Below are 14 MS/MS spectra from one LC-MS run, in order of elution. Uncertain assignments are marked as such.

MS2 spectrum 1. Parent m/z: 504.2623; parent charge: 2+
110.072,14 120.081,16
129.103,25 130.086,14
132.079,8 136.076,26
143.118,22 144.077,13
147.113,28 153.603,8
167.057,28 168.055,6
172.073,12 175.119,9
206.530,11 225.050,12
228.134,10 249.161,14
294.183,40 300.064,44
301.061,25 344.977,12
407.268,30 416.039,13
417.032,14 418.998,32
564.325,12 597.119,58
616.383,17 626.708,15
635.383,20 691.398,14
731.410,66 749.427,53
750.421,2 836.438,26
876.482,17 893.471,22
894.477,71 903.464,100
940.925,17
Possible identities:
#1 NGSNLDLFK [99%]
Chemical formula: C44H70N12O15 | Theoretical neutral mass: 1006.5084 Da | Matched intensity: 37% | Bond coverage: 7 of 8 | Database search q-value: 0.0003 | Protein's organism: Staphylococcus aureus
Interpreted peaks: 120.081 [imm F]; 129.103 [y1-H2O]; 130.086 [y1-NH3]; 144.077 [a2]; 147.113 [y1]; 172.073 [b2]; 294.183 [y2]; 407.268 [y3]; 635.383 [y5]; 731.410 [y6-H2O]; 749.427 [y6]; 836.438 [y7]; 893.471 [y8]

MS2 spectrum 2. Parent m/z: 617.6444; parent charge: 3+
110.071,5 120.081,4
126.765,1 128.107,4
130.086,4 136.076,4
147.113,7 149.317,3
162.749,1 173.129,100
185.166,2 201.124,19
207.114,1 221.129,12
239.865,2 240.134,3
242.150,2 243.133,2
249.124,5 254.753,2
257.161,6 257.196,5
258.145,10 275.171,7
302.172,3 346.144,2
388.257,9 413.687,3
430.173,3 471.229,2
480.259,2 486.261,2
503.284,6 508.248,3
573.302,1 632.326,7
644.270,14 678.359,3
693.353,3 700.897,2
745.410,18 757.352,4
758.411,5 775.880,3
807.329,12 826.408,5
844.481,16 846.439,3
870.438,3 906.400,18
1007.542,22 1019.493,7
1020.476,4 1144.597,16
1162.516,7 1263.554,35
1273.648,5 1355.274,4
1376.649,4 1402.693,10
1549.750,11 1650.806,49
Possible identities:
#1 SITFEEHYVIEDIQK [99%]
Chemical formula: C84H127N19O28 | Theoretical neutral mass: 1849.9098 Da | Matched intensity: 68% | Bond coverage: 13 of 14 | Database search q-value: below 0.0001
Interpreted peaks: 110.071 [imm H]; 120.081 [imm F]; 130.086 [y1-NH3]; 136.076 [imm Y]; 147.113 [y1]; 173.129 [a2]; 201.124 [b2]; 221.129 [internal TF-CO]; 242.150 [internal IQ]; 243.133 [internal IE]; 249.124 [internal TF]; 257.161 [y2-H2O]; 258.145 [y2-NH3]; 275.171 [y2]; 302.172 [b3]; 388.257 [y3]; 413.687 [b7-H2O^2]; 430.173 [internal EHY]; 486.261 [y4-NH3]; 503.284 [y4]; 632.326 [y5]; 745.410 [y6]; 844.481 [y7]; 1007.542 [y8]; 1144.597 [y9]; 1273.648 [y10]; 1402.693 [y11]; 1549.750 [y12]; 1650.806 [y13]

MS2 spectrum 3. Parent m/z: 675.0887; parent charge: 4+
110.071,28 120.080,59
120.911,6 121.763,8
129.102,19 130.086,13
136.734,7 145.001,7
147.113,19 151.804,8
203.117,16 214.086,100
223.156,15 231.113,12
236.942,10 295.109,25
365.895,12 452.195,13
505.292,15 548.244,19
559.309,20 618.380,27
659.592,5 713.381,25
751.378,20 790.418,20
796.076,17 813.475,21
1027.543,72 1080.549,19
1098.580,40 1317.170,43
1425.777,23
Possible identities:
#1 FM[+15.9949]NNQEELHIVDIASGAGHLSATVK [90%]
Chemical formula: C116H185N33O39S | Theoretical neutral mass: 2696.3228 Da | Matched intensity: 52% | Bond coverage: 8 of 24 | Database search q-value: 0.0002
Interpreted peaks: 110.071 [imm H]; 120.080 [imm F]; 129.102 [y1-H2O]; 130.086 [y1-NH3]; 147.113 [y1]; 231.113 [b2-CH4SO]; 295.109 [b2]; 505.292 [y5]; 559.309 [y17^3]; 618.380 [y6]; 713.381 [y15^2]; 1027.543 [y11]; 1098.580 [y12]; 1425.777 [y15]

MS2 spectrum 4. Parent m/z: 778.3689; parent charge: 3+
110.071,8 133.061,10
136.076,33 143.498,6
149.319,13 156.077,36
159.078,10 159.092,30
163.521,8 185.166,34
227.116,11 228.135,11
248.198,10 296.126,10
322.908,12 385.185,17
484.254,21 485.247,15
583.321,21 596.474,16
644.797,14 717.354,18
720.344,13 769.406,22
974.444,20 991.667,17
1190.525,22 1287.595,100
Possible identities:
#1 EGADVAINYLPSEEQDAQEVR [60%]
#2 none of these [40%]
Interpreted peaks: 136.076 [imm Y]; 159.078 [a2]; 717.354 [y6]; 974.444 [y8]; 1190.525 [y10]; 1287.595 [y11]

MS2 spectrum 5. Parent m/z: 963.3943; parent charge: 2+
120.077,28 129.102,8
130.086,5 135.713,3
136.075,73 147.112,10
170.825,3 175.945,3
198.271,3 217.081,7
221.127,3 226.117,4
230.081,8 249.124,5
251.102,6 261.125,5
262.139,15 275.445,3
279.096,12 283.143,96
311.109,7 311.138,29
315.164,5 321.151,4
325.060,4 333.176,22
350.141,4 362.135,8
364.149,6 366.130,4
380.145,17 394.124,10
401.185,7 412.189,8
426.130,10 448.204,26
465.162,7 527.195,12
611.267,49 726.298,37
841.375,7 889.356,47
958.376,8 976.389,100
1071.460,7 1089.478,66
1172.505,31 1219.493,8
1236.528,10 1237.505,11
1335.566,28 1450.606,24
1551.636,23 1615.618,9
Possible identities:
#1 YFTDYM[+15.9949]LSYDYDADK [99%]
Chemical formula: C88H116N16O31S | Theoretical neutral mass: 1924.7713 Da | Matched intensity: 84% | Bond coverage: 11 of 14 | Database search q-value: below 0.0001 | Protein's organism: Staphylococcus aureus
Interpreted peaks: 129.102 [y1-H2O]; 130.086 [y1-NH3]; 136.075 [imm Y]; 147.112 [y1]; 217.081 [internal TD]; 221.127 [internal FT-CO]; 249.124 [internal FT]; 251.102 [internal SY]; 261.125 [internal M[+15.9949]L]; 262.139 [y2]; 279.096 [internal DY]; 283.143 [a2]; 311.138 [b2]; 315.164 [y3-H2O]; 333.176 [y3]; 362.135 [internal TDY-H2O]; 364.149 [internal FTD]; 366.130 [internal SYD]; 380.145 [internal TDY]; 394.124 [internal DYD]; 412.189 [b3]; 426.130 [internal DYM[+15.9949]]; 448.204 [y4]; 465.162 [internal DYDA]; 611.267 [y5]; 726.298 [y6]; 889.356 [y7]; 958.376 [y8-H2O]; 976.389 [y8]; 1071.460 [y9-H2O]; 1089.478 [y9]; 1172.505 [y10-CH4SO]; 1219.493 [y10-NH3]; 1335.566 [y11-CH4SO]; 1450.606 [y12-CH4SO]

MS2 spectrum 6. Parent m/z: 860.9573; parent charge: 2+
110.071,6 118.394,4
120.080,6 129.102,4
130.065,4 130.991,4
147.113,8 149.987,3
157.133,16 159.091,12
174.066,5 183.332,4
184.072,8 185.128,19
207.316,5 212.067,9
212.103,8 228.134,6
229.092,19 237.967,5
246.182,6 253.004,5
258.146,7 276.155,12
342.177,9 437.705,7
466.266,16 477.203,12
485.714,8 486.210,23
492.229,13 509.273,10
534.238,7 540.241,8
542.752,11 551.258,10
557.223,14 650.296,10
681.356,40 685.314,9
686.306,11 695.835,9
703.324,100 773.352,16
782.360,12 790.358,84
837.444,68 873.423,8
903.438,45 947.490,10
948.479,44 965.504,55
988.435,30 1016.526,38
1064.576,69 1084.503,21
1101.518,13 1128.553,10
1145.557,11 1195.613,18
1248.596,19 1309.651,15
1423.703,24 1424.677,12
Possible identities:
#1 ALLNNMVQGVSQGYVK [99%]
Chemical formula: C75H125N21O23S | Theoretical neutral mass: 1719.8978 Da | Matched intensity: 38% | Bond coverage: 11 of 15 | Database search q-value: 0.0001 | Protein's organism: Staphylococcus aureus
Interpreted peaks: 129.102 [y1-H2O]; 147.113 [y1]; 157.133 [a2]; 185.128 [b2]; 246.182 [y2]; 342.177 [internal LNN]; 466.266 [y4]; 509.273 [b5-NH3]; 681.356 [y6]; 837.444 [y8]; 947.490 [y9-H2O]; 948.479 [y9-NH3]; 965.504 [y9]; 1064.576 [y10]; 1195.613 [y11]; 1309.651 [y12]; 1423.703 [y13]
Apparently also in the isolation window: NNGGGHLNHSLFWELLSPNSEEK, 3+, precursor 860.42. Ions: 229.092 [b2]; 276.155 [y2]; 492.229 [y4]; 650.296 [b7]; 703.324 [y6]; 790.358 [y7]; 903.438 [y8]; 988.435 [b10]; 1016.526 [y9]; 1101.518 [b11]

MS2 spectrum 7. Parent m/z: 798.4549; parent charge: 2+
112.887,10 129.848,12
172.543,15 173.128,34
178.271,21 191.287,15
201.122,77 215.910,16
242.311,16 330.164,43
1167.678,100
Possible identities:
#1 TVEVPVQLVGEAVGAK [60%]
#2 none of these [40%]
Interpreted peaks: 173.128 [a2]; 201.122 [b2]; 330.164 [b3]; 1167.678 [y12]

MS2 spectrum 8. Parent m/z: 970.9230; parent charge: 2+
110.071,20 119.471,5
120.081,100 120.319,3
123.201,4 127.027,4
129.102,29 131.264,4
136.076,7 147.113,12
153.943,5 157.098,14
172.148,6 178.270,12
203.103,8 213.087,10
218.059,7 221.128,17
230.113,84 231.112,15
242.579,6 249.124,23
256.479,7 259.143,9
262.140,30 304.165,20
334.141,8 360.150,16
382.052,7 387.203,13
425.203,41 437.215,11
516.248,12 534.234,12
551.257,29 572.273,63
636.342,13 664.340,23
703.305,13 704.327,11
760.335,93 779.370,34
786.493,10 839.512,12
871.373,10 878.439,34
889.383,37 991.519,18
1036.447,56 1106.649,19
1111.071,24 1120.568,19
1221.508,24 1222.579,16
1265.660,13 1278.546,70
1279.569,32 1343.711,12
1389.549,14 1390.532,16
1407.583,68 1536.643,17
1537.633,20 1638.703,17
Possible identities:
#1 GVFTEEGGQFEGMFYDK [99%]
Chemical formula: C88H121N19O29S | Theoretical neutral mass: 1939.8298 Da | Matched intensity: 55% | Bond coverage: 13 of 16 | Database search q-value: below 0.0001
Interpreted peaks: 120.081 [imm F]; 129.102 [a2]; 136.076 [imm Y]; 147.113 [y1]; 157.098 [b2]; 221.128 [internal FT-CO]; 231.112 [internal FT-H2O]; 249.124 [internal FT]; 262.140 [y2]; 304.165 [b3]; 334.141 [internal FEG]; 387.203 [b4-H2O]; 425.203 [y3]; 516.248 [b5-H2O]; 572.273 [y4]; 703.305 [y5]; 760.335 [y6]; 871.373 [y7-H2O]; 889.383 [y7]; 1036.447 [y8]; 1278.546 [y11]; 1407.583 [y12]; 1536.643 [y13]; 1537.633 [y13 13C]

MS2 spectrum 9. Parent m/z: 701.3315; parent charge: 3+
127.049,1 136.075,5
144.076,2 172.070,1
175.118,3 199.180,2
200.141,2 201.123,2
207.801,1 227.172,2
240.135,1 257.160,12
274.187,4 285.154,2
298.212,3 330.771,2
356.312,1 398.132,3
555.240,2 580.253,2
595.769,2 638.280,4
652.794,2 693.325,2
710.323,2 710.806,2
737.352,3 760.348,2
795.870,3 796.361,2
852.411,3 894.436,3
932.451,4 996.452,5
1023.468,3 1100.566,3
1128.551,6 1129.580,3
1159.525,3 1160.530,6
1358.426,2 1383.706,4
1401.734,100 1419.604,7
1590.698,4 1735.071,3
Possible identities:
#1 EGNDISIITYGAMVQESM[+15.9949]K [60%]
#2 none of these [40%]
Interpreted peaks: 136.075 [imm Y]; 398.132 [b4-H2O]; 580.253 [y10^2]; 638.280 [y5]; 737.352 [y6]; 932.451 [y9-CH4SO]; 996.452 [y9]; 1159.525 [y10]

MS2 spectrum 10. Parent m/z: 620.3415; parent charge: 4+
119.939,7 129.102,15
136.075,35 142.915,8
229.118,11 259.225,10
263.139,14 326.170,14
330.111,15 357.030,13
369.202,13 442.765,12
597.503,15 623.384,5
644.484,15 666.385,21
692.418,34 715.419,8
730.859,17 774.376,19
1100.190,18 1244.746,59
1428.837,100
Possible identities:
#1 M[+15.9949]LDAVIDYLPSPLDVKPIIGHR [90%]
Chemical formula: C113H184N28O32S | Theoretical neutral mass: 2477.3352 Da | Matched intensity: 64% | Bond coverage: 6 of 21 | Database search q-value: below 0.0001
Interpreted peaks: 136.075 [imm Y]; 229.118 [internal LD]; 326.170 [internal PLD]; 369.202 [y3]; 666.385 [y12^2]; 692.418 [y6]; 774.376 [b7]; 1244.746 [y11]; 1428.837 [y13]

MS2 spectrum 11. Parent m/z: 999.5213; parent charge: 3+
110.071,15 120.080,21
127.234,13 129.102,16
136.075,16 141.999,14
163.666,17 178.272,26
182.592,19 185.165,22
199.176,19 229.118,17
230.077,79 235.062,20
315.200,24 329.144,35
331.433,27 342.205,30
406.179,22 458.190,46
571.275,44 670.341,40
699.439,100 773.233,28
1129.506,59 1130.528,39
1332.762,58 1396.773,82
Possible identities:
#1 DNVELVVMQTTAGEIGVM[+15.9949]SGHIPTVAALK [85%]
#2 none of these [15%]
Chemical formula: C129H218N34O43S2 | Theoretical neutral mass: 2995.5358 Da | Matched intensity: 59% | Bond coverage: 7 of 28 | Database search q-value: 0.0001 | Protein's organism: Staphylococcus aureus
Interpreted peaks: 110.071 [imm H]; 129.102 [y1-H2O]; 229.118 [internal VE]; 230.077 [b2]; 329.144 [b3]; 342.205 [internal VEL]; 458.190 [b4]; 571.275 [b5]; 670.341 [b6]; 699.439 [y7]; 1332.762 [y14-CH4SO]; 1396.773 [y14]

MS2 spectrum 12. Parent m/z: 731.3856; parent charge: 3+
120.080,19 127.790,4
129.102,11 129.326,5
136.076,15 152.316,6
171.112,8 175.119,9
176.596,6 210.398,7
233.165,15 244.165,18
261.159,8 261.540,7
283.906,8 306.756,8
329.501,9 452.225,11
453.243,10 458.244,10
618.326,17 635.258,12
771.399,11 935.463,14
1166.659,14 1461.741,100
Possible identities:
#1 FITQSPFNVGIDAAILM[+15.9949]NPK [85%]
#2 none of these [15%]
Chemical formula: C100H158N24O29S | Theoretical neutral mass: 2191.1347 Da | Matched intensity: 58% | Bond coverage: 5 of 19 | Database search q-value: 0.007 | Protein's organism: Staphylococcus aureus
Interpreted peaks: 120.080 [imm F]; 129.102 [y1-H2O]; 171.112 [internal GI]; 233.165 [a2]; 244.165 [y2]; 261.159 [b2]; 618.326 [y5]; 935.463 [b8]; 1461.741 [b14]

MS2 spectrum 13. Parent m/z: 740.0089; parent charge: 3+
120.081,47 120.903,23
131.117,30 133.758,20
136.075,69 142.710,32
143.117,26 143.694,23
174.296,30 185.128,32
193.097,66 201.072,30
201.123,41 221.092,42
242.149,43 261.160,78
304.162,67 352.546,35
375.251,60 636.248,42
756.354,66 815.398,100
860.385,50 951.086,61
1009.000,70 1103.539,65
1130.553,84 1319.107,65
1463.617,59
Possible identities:
#1 GYDDLQFFESFILHSDER [60%]
#2 none of these [40%]
Interpreted peaks: 120.081 [imm F]; 136.075 [imm Y]; 193.097 [a2]; 221.092 [b2]; 304.162 [y2]; 756.354 [y6]; 1103.539 [y9]

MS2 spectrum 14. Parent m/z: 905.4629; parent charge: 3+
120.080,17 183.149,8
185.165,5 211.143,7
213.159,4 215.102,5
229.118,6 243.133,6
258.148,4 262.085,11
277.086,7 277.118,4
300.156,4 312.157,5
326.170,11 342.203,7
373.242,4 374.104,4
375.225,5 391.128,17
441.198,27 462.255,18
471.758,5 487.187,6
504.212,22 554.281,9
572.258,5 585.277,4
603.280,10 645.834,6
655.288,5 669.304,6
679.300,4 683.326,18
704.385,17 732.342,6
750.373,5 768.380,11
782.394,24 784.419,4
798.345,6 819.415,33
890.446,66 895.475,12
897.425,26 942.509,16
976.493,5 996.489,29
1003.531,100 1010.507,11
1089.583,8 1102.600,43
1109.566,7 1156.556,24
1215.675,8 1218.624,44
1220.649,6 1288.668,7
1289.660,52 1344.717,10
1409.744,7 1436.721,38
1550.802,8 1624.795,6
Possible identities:
#1 VDPIDDIEVINM[+15.9949]ELVLADLESVEK [99%]
Chemical formula: C118H196N26O44S | Theoretical neutral mass: 2713.3619 Da | Matched intensity: 61% | Bond coverage: 16 of 23 | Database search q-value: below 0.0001
Interpreted peaks: 183.149 [internal PI-CO]; 185.165 [internal VI-CO]; 211.143 [internal PI]; 213.159 [internal VI]; 215.102 [b2]; 229.118 [internal ID]; 243.133 [internal IE]; 258.148 [y2-H2O]; 262.085 [internal NM[+15.9949]]; 277.086 [internal M[+15.9949]E]; 300.156 [internal LAD]; 312.157 [b3]; 326.170 [internal DPI]; 342.203 [internal IEV]; 375.225 [y3]; 391.128 [internal NM[+15.9949]E]; 441.198 [internal DPID]; 462.255 [y4]; 504.212 [internal INM[+15.9949]E]; 554.281 [internal PIDDI]; 655.288 [b6]; 683.326 [internal PIDDIE]; 704.385 [y6]; 750.373 [b7-H2O]; 768.380 [b7]; 819.415 [y7]; 890.446 [y8]; 897.425 [b8]; 996.489 [b9]; 1003.531 [y9]; 1102.600 [y10]; 1109.566 [b10]; 1215.675 [y11]; 1344.717 [y12]

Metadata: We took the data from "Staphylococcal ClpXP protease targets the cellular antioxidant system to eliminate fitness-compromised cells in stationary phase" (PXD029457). Sample: Staphylococcus aureus. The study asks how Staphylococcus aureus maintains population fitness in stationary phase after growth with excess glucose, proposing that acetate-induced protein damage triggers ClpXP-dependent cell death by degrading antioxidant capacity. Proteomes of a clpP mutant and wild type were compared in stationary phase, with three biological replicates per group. 100 µg protein reduced (DTT), alkylated (iodoacetamide), trypsin digested, C18 cleaned; 500 ng on 50 cm PepMap C18 nanoLC, 155 min gradient; Orbitrap Fusion Lumos DDA, HCD, MS1 120k, MS2 30k. The digest was prepared with trypsin. Spectra were acquired on Orbitrap Fusion Lumos.